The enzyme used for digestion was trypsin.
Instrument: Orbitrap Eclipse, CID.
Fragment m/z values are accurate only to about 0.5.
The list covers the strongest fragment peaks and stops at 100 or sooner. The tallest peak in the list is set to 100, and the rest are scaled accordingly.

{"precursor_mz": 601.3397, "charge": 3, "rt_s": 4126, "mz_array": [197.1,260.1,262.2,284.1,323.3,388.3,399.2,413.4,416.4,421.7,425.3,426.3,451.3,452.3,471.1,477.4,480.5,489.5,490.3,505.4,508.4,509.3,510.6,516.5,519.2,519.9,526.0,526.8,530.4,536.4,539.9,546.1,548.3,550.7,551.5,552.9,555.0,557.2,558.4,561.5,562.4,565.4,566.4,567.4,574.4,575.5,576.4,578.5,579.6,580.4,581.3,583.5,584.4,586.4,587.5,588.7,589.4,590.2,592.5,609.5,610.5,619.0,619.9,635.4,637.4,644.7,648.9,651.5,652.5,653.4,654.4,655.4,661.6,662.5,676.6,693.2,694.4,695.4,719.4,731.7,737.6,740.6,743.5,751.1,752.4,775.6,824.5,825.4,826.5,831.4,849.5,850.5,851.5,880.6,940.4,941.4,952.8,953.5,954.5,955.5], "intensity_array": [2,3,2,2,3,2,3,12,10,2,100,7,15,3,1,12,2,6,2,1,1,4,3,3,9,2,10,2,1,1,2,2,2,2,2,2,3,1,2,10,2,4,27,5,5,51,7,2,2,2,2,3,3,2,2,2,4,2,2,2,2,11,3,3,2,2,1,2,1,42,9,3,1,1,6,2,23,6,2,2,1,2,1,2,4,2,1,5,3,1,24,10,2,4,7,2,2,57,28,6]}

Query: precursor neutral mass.
M = (m/z − 1.00728) × 3 = 1800.997 Da.

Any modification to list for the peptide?
Yes. To report: a TMTpro tag on the N-terminus and a TMTpro tag on K10.

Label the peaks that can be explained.
425.3 [y5(2+)]; 953.5 [b5]; 575.5 [b7(2+)]; 653.4 [y3]; 954.5 [b5 13C]; 566.4 [y2]; 849.5 [y5]; 694.4 [b3]; 451.3 [y1]; 413.4 [b4(2+)]; 477.4 [b5(2+)]; 619.0 [b8(2+)]; 850.5 [y5 13C]; 416.4 [y5-H2O(2+)]; 526.0 [b6(2+)]; 654.4 [y3 13C]; 489.5 [y6(2+)]; 695.4 [b3 13C]; 567.4 [y2 13C]; 825.4 [b4]; 565.4 [b2]; 752.4 [y4]; 635.4 [y3-H2O]; 452.3 [y1 13C]; 555.0 [y7(2+)]; 826.5 [b4 13C]

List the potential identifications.
[+304.2071]-LFEMQPVSDK[+304.2071], 99%